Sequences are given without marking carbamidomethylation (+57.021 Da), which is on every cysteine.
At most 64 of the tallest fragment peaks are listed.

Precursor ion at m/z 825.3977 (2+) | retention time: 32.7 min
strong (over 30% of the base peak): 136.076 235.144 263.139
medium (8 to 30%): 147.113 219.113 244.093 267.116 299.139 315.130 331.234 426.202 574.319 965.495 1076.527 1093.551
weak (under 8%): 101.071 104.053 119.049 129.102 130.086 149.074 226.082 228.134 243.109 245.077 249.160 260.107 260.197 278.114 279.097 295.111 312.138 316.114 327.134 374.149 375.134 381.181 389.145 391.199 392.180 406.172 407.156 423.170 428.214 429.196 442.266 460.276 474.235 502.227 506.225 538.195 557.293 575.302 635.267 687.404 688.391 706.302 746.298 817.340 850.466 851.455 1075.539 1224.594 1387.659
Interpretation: VYYMQN[Deamidated]YINEALK
Confidence: probable
Alternative assignments: VYYMQNYIN[Deamidated]EALK [unlikely]
Calculated mass: 1648.7807 Da
Precursor error: +0.1 ppm
Explained intensity: 85%
Backbone bonds with an ion: 11 of 12
Protein: Klotho (KL, Q9UEF7)
Position in protein: 888-900
Species: Homo sapiens
Matched peaks under the best match:
y1	147.113
y2	260.197
y3	331.234
y4	460.276
y5	574.319
y6	687.404
y7	850.466
y8	965.495
y9	1093.551
y10	1224.594
y11	1387.659
b2	263.139
b3	426.202
y1-H2O	129.102
y1-NH3	130.086
y4-H2O	442.266
y5-NH3	557.293
y9-H2O	1075.539
y9-NH3	1076.527
a2	235.144
internal IN	228.134
internal QN[Deamidated]	244.093
internal MQ	260.107
internal YM-CO	267.116
internal N[Deamidated]Y	279.097
internal YM	295.111
internal YY-CO	299.139
internal NEA	315.130
internal YY	327.134
internal MQN[Deamidated]	375.134
internal YIN	391.199
internal N[Deamidated]YI	392.180
internal QN[Deamidated]Y	407.156
internal YMQ	423.170
internal INEA	428.214
internal N[Deamidated]YIN	506.225
internal YMQN[Deamidated]	538.195
imm Q	101.071
imm M	104.053
imm Y	136.076

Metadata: The sample is from Homo sapiens. Tissue/cell lysates in RIPA, 50 ug run on SDS-PAGE, 75-150 kDa band excised, in-gel trypsin digestion without alkylation, nanoLC Dionex Ultimate 3000 with Q Exactive PRM. Digestion enzyme: trypsin. The peptide ions were fragmented by HCD.